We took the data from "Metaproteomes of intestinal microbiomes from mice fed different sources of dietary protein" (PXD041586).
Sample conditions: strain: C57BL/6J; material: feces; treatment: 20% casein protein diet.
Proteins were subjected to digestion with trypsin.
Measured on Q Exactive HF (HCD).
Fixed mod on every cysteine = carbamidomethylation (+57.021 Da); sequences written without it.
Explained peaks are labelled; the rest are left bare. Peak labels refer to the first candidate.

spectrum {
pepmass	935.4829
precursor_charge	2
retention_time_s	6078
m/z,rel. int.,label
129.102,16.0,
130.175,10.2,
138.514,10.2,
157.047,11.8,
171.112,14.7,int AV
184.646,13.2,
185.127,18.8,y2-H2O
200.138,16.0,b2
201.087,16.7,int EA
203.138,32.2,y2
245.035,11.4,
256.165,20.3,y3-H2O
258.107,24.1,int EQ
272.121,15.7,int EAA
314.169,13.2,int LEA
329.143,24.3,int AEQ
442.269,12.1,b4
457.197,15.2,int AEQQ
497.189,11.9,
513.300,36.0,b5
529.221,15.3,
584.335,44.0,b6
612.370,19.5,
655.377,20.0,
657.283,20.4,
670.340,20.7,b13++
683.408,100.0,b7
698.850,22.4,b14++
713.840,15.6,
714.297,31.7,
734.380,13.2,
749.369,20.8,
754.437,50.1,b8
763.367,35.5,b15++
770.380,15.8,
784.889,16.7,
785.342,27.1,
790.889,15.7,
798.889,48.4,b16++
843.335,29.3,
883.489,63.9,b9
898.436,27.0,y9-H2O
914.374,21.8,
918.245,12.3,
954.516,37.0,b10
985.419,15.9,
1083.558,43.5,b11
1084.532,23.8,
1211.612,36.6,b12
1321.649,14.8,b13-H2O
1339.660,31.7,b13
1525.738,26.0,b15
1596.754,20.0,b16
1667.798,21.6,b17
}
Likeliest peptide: AKLEAAVAEAEQQGEAALA
Chance of being right: 0.99
Bond coverage: 15 of 18
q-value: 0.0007
Measured neutral mass: 1868.951 Da
Order not fixed by the main ion series: A1-K2, L3-E4, L18-A19